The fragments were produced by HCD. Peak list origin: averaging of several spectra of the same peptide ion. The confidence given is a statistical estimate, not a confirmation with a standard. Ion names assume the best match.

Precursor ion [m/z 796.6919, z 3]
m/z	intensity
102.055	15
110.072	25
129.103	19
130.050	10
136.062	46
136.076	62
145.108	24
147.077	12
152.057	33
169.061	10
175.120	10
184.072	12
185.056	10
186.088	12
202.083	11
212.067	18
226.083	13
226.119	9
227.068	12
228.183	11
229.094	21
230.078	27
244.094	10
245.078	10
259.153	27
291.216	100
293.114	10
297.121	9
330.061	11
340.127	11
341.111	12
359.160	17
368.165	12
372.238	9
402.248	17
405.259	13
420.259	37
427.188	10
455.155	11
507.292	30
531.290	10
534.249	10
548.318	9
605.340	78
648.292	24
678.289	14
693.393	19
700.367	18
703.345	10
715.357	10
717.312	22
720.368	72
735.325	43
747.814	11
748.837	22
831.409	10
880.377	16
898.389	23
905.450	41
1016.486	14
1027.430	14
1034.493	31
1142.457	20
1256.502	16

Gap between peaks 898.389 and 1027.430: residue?
A residue mass of 129.043, that of glutamate (E), matches the observed gap of 129.041.

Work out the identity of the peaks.
291.216 y1 +K(+144.10), 420.259 y2 +E, 548.318 y3 +Q, 605.340 y4 +G, 534.249 b3 +(+144.10)-QM(+15.99)N, 648.292 b4 +N, 735.325 b5 +S, 898.389 b6 +Y, 1027.430 b7 +E, 1142.457 b8 +D, 1256.502 b9 +N, 402.248 y2-H2O, 531.290 y3-NH3, 1016.486 y8-NH3, 717.312 b5-H2O, 880.377 b6-H2O, 102.055 imm(E), 136.076 imm(Y), 145.108 cleaved tag

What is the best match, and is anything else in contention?
(+144.10)-QM(+15.99)NNSYEDNVEGQNGQEK(+144.10) (0.99)

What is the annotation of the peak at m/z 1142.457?
You are looking at b8 at m/z 1142.457, which corresponds to the first 8 residues (QMNNSYED), charge 1+.

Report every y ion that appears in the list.
y1, y2, y3 and y4.

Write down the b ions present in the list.
b3, b4, b5, b6, b7, b8 and b9.